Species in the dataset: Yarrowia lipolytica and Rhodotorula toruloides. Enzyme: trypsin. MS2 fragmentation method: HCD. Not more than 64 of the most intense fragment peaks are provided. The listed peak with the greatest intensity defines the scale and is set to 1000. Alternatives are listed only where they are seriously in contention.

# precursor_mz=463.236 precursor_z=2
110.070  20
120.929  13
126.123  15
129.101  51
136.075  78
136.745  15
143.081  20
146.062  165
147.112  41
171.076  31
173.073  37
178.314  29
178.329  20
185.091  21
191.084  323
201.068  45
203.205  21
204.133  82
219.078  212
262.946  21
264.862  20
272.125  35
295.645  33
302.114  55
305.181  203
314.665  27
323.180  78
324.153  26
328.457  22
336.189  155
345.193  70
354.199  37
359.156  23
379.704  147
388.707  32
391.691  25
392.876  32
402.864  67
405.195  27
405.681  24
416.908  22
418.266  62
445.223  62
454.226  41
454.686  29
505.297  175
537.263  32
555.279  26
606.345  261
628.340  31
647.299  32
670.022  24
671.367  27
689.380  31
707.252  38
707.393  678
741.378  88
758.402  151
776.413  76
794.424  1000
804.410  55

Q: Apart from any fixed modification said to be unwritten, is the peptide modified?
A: No reportable modification.

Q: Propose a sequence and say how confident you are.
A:
1) MSTTSLTGK (99%)

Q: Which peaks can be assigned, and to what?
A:
147.112: y1 +K
204.133: y2 +G
305.181: y3 +T
418.266: y4 +L
505.297: y5 +S
606.345: y6 +T
707.393: y7 +T
354.199: y7^2+
794.424: y8 +S
219.078: b2 +MS
129.101: y1-18
689.380: y7-18
345.193: y7-18^2+
776.413: y8-18
388.707: y8-18^2+
201.068: b2-18
302.114: b3-18
191.084: a2
454.226: precursor-18^2+

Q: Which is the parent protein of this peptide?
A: RHTO0S01e15984g1_1 (RHTO0S_01e15984g, A0A061AF61, Rhodotorula toruloides), residues 409 to 417 (other genes whose proteins hold it: 2).

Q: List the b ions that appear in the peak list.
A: b2.